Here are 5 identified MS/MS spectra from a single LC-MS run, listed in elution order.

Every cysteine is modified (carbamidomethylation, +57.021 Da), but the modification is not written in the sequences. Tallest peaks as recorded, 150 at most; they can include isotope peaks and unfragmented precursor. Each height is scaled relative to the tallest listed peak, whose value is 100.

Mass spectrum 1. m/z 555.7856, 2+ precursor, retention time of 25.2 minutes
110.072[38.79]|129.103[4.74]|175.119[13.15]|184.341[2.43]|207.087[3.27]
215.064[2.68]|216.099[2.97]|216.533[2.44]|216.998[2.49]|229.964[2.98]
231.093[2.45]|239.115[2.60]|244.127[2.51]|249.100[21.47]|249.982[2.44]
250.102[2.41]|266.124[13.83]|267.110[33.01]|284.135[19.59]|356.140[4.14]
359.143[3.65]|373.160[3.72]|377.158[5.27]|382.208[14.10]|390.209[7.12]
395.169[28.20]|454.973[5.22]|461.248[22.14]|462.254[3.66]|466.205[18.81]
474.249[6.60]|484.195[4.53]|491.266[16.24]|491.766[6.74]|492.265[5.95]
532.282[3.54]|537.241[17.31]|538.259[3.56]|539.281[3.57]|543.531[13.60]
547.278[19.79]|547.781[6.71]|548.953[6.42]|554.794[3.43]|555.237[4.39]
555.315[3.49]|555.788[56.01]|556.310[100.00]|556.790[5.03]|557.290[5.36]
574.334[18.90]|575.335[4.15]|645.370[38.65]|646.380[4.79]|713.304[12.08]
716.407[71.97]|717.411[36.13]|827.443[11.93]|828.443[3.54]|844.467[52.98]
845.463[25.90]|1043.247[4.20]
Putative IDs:
  [Acetyl]-SHQAAIASQR | very strong, 99%
Fragment ions: imm. H at 110.072, y1 at 175.119, internal-SQ at 216.099, a2 at 239.115, b2-H2O at 249.100, b2-H2O M+1 at 250.102, internal-HQ at 266.124, b2 at 267.110, b3-H2O at 377.158, y3 at 390.209, b3 at 395.169, y4 at 461.248, y4 M+1 at 462.254, b4 at 466.205, y9++ at 491.266, y9++ M+1 at 491.766, y9++ M+2 at 492.265, b5 at 537.241, parent-NH3++ at 547.278, parent-NH3++ M+1 at 547.781, parent++ at 555.788, y5 at 574.334, y5 M+1 at 575.335, y6 at 645.370, y7 at 716.407, y7 M+1 at 717.411, y8-NH3 at 827.443, y8-NH3 M+1 at 828.443, y8 at 844.467, y8 M+1 at 845.463

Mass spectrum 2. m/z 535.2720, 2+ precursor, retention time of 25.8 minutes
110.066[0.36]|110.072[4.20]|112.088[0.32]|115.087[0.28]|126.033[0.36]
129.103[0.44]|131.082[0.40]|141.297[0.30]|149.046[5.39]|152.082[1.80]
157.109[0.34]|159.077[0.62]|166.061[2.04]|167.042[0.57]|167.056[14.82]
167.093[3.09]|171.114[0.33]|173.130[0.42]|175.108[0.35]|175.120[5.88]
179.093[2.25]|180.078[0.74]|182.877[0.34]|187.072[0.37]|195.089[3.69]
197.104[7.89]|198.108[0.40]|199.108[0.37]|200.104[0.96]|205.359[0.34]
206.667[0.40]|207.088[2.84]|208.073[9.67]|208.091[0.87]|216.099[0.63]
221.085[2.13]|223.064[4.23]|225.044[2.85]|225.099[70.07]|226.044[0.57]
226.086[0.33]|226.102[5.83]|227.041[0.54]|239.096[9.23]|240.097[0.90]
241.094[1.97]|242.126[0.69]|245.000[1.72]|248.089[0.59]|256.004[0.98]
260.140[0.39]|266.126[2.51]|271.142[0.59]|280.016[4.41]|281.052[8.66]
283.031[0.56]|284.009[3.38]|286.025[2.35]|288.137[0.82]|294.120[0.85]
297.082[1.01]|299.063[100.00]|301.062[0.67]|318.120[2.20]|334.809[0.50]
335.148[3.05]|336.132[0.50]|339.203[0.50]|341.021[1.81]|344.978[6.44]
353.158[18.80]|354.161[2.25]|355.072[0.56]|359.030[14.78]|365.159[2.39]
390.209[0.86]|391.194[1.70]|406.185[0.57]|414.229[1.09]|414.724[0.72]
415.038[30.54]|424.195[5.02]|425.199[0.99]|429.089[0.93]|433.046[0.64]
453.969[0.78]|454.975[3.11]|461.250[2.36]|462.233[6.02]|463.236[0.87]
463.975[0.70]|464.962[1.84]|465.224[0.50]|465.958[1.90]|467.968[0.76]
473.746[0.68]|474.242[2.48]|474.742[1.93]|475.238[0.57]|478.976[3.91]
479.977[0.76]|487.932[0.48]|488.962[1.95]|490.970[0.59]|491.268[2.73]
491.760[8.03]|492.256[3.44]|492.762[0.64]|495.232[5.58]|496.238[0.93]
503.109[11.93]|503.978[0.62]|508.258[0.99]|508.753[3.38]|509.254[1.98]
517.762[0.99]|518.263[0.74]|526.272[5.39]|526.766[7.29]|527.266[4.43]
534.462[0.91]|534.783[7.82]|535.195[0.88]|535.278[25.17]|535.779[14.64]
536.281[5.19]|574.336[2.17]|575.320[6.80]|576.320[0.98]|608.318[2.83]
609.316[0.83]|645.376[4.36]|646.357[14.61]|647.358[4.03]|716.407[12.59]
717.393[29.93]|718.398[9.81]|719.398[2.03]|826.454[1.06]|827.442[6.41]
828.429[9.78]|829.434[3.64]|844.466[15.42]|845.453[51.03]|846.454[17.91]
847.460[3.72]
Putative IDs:
  SHQAAIASQ[Deamidated]R | very strong, 99%
Fragment ions: imm. H at 110.072, imm. R-NH3 at 112.088, internal-AS-CO at 131.082, y1-H2O at 157.109, internal-AS at 159.077, y1 at 175.120, a2 at 197.104, a2 M+1 at 198.108, internal-QA at 200.104, b2-H2O at 207.088, b2-H2O M+1 at 208.091, b2 at 225.099, b2 M+1 at 226.102, internal-HQ at 266.126, internal-QAA at 271.142, b3-H2O at 335.148, b3-NH3 at 336.132, b3 at 353.158, b3 M+1 at 354.161, y3 at 391.194, b4-H2O at 406.185, y8-H2O++ at 414.229, b4 at 424.195, b4 M+1 at 425.199, y4 at 462.233, y4 M+1 at 463.236, y9++ at 491.760, b5 at 495.232, b5 M+1 at 496.238, parent-H2O++ at 526.272, parent-NH3++ at 526.766, parent-NH3++ M+1 at 527.266, parent++ at 535.278, parent++ M+1 at 535.779, parent++ M+2 at 536.281, y5 at 575.320, y5 M+1 at 576.320, b6 at 608.318, b6 M+1 at 609.316, y6 at 646.357, y6 M+1 at 647.358, y7 at 717.393, y7 M+1 at 718.398, y7 M+2 at 719.398, y8-H2O at 827.442, y8-NH3 at 828.429, y8-NH3 M+1 at 829.434, y8 at 845.453, y8 M+1 at 846.454, y8 M+2 at 847.460

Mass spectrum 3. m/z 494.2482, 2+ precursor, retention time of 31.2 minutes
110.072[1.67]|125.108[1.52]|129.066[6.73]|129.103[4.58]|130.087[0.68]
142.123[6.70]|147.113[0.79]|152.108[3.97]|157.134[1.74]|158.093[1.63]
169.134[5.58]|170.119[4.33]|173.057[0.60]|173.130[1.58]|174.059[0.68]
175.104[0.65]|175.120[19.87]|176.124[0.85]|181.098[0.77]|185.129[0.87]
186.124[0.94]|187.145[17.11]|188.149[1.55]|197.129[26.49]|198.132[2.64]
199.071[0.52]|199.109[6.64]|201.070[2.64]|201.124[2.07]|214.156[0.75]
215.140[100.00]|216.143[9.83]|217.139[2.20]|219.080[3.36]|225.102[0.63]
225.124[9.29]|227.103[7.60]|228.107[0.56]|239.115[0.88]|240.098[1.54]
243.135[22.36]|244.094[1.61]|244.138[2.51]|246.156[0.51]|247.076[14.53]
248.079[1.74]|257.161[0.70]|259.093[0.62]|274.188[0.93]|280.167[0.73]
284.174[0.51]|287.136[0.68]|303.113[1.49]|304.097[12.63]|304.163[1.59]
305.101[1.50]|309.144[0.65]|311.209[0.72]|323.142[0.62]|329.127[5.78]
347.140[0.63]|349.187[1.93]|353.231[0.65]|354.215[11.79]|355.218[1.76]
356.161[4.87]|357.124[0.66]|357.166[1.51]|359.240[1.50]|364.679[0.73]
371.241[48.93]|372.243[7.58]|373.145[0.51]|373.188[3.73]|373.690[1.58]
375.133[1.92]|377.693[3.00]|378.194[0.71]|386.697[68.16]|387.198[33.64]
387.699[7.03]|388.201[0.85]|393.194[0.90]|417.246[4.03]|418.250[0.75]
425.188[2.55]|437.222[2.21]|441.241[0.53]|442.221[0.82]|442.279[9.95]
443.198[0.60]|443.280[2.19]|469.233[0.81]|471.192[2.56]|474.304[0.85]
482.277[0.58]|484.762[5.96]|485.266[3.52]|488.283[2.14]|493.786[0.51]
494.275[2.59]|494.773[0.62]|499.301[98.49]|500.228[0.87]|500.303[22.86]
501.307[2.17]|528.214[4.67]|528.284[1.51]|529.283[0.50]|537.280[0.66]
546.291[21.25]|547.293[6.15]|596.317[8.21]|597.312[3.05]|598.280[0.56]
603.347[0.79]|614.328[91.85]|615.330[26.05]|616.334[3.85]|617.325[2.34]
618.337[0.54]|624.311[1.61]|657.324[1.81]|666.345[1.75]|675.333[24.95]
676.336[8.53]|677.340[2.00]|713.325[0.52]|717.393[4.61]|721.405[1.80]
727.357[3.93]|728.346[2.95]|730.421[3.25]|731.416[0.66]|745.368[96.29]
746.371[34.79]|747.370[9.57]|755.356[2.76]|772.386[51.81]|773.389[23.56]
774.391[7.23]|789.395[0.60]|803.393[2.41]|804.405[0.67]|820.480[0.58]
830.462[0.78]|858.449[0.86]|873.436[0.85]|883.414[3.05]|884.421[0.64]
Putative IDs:
  EIMDGAPVR | very strong, 99%
Fragment ions: internal-GA at 129.066, y1-NH3 at 158.093, internal-PV-CO at 169.134, internal-DG at 173.057, y1 at 175.120, y1 M+1 at 176.124, internal-PV at 197.129, internal-PV M+1 at 198.132, a2 at 215.140, a2 M+1 at 216.143, internal-MD-CO at 219.080, b2-H2O at 225.124, b2 at 243.135, internal-DGA at 244.094, b2 M+1 at 244.138, internal-MD at 247.076, internal-MD M+1 at 248.079, y2-NH3 at 257.161, y2 at 274.188, internal-MDG at 304.097, internal-MDG M+1 at 305.101, y3-H2O at 353.231, y3-NH3 at 354.215, y3-NH3 M+1 at 355.218, b3-H2O at 356.161, b3-H2O M+1 at 357.166, y7-NH3++ at 364.679, y3 at 371.241, y3 M+1 at 372.243, y7++ at 373.188, y7++ M+1 at 373.690, internal-MDGA at 375.133, y4 at 442.279, y4 M+1 at 443.280, b4-H2O at 471.192, y5-NH3 at 482.277, y5 at 499.301, y5 M+1 at 500.303, y5 M+2 at 501.307, b5-H2O at 528.214, y6-H2O at 596.317, y6 at 614.328, y6 M+1 at 615.330, y6 M+2 at 616.334, y7-H2O at 727.357, y7-NH3 at 728.346, y7 at 745.368, y7 M+1 at 746.371, y7 M+2 at 747.370, y8 at 858.449

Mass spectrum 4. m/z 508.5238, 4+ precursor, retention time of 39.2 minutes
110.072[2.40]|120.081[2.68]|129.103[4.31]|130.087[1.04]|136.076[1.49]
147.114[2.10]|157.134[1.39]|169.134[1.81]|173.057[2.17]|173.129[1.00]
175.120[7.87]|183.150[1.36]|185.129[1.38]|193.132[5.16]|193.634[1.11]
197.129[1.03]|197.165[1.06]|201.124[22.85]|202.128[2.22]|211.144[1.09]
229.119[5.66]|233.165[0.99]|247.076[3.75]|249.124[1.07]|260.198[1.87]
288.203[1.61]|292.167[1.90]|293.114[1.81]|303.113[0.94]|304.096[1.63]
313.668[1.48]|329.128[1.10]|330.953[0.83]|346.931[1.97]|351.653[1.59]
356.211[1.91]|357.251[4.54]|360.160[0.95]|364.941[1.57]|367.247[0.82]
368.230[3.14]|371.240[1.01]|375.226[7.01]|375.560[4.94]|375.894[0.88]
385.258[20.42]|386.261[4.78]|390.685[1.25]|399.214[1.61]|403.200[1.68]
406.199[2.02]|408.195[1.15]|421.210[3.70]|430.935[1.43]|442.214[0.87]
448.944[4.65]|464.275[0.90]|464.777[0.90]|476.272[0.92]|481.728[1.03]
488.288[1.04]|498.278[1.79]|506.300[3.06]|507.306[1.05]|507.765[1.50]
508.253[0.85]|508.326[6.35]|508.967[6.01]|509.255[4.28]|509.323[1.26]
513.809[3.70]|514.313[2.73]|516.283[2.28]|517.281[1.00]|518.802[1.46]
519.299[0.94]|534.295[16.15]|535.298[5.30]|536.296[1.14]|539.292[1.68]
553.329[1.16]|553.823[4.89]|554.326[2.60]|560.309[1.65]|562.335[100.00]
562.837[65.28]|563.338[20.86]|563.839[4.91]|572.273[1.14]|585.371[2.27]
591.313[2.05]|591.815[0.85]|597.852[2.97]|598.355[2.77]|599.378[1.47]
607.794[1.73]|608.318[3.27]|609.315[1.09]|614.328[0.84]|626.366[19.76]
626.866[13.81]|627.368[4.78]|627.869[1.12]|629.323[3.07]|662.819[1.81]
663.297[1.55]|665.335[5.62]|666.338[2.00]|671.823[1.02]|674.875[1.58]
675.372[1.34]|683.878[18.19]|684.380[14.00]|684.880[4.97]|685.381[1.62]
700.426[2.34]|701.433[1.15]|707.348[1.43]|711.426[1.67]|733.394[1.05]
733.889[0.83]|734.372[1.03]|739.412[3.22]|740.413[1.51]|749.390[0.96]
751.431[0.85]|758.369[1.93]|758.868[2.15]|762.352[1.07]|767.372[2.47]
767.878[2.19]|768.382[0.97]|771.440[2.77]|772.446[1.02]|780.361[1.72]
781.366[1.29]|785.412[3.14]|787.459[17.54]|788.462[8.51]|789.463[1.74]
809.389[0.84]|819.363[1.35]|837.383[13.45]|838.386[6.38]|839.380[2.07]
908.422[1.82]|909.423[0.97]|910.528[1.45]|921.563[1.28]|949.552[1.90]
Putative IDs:
  KYEIMDGAPVRGESIPIR | very strong, 99%
Fragment ions: imm. Y at 136.076, internal-PV-CO at 169.134, internal-DG at 173.057, internal-SI-CO at 173.129, y1 at 175.120, internal-IP-CO at 183.150, y3++ at 193.132, y3++ M+1 at 193.634, internal-PV at 197.129, internal-SI at 201.124, internal-SI M+1 at 202.128, internal-IP at 211.144, internal-MD at 247.076, y2 at 288.203, b2 at 292.167, internal-YE at 293.114, internal-MDG at 304.096, internal-IMD at 360.160, y3-H2O at 367.247, y3-NH3 at 368.230, y10+++ at 375.226, y10+++ M+1 at 375.560, y10+++ M+2 at 375.894, y3 at 385.258, y3 M+1 at 386.261, b6++ at 390.685, b3-H2O at 403.200, internal-YEI at 406.199, b3 at 421.210, y8++ at 464.275, y8++ M+1 at 464.777, a4 at 506.300, a4 M+1 at 507.306, y9++ at 513.809, y9++ M+1 at 514.313, b4-H2O at 516.283, b4 at 534.295, b4 M+1 at 535.298, b4 M+2 at 536.296, internal-PVRGE at 539.292, y10-H2O++ at 553.329, y10-NH3++ at 553.823, y10-NH3++ M+1 at 554.326, y10++ at 562.335, y10++ M+1 at 562.837, y10++ M+2 at 563.338, y10++ M+3 at 563.839, y5 at 585.371, y11++ at 597.852, y11++ M+1 at 598.355, y12++ at 626.366, y12++ M+1 at 626.866, y12++ M+2 at 627.368, y12++ M+3 at 627.869, b5 at 665.335, b5 M+1 at 666.338, y13-H2O++ at 674.875, y13-H2O++ M+1 at 675.372, y13++ at 683.878, y13++ M+1 at 684.380, y13++ M+2 at 684.880, y13++ M+3 at 685.381, b14-H2O++ at 758.369, b14-NH3++ at 758.868, b6-H2O at 762.352, b14++ at 767.372, b14++ M+1 at 767.878, b14++ M+2 at 768.382, y7 at 771.440, y7 M+1 at 772.446, b6 at 780.361, b6 M+1 at 781.366, a7 at 809.389, b7 at 837.383, b7 M+1 at 838.386, b8 at 908.422, b8 M+1 at 909.423

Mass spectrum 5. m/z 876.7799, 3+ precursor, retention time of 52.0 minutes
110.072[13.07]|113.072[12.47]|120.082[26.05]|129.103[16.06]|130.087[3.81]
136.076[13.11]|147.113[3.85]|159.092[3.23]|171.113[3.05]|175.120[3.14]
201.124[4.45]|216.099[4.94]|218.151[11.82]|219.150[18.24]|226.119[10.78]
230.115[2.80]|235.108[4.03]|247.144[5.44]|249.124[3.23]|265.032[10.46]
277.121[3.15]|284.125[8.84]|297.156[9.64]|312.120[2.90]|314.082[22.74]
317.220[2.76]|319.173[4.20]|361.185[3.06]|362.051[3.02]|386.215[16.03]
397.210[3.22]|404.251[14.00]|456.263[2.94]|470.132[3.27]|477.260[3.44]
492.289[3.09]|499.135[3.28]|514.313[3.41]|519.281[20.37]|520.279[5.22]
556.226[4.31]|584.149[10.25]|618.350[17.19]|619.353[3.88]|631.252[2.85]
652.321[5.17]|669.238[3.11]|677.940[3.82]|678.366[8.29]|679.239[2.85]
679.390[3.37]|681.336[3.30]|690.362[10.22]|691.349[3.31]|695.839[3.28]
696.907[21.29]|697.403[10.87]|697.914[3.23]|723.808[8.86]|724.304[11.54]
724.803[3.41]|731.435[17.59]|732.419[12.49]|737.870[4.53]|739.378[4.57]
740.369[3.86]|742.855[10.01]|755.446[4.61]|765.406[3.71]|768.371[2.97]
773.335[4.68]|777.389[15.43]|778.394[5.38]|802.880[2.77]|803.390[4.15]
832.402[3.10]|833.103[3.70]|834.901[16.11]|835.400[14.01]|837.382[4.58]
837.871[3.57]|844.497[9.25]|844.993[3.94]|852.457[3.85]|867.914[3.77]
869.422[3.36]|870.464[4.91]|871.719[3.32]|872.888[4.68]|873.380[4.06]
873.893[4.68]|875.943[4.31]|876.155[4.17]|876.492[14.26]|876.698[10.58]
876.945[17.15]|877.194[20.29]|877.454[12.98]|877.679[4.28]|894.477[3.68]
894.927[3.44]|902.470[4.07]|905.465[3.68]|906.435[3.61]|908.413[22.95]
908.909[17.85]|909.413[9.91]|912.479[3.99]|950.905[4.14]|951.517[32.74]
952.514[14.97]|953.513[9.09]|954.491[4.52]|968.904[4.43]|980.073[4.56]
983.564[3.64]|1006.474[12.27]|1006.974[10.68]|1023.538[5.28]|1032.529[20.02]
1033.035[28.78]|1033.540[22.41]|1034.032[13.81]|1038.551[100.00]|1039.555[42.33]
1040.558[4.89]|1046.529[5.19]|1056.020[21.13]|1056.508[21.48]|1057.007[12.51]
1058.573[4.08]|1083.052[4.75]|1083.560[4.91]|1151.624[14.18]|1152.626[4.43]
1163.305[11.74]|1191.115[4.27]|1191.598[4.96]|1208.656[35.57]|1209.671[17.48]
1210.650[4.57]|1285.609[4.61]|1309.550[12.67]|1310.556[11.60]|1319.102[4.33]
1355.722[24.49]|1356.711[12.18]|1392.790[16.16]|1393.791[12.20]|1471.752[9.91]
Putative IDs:
  [Carbamyl]-INALGQVKMCDFGISGYLVDSVAK | very strong, 98%
Fragment ions: imm. F at 120.082, a1 at 129.103, y1-NH3 at 130.087, imm. Y at 136.076, y1 at 147.113, y2-NH3 at 201.124, y2 at 218.151, y3 at 317.220, y4 at 404.251, y5 at 519.281, y6 at 618.350, y6 M+1 at 619.353, y13++ at 678.366, y7 at 731.435, b16++ at 867.914, y9 at 951.517, y9 M+1 at 952.514, y9 M+2 at 953.513, y10 at 1038.551, y10 M+1 at 1039.555, y10 M+2 at 1040.558, b19-H2O++ at 1046.529, y11 at 1151.624, y11 M+1 at 1152.626, y12 at 1208.656, y13 at 1355.722

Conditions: Taxon: Homo sapiens. Acquired with HCD fragmentation.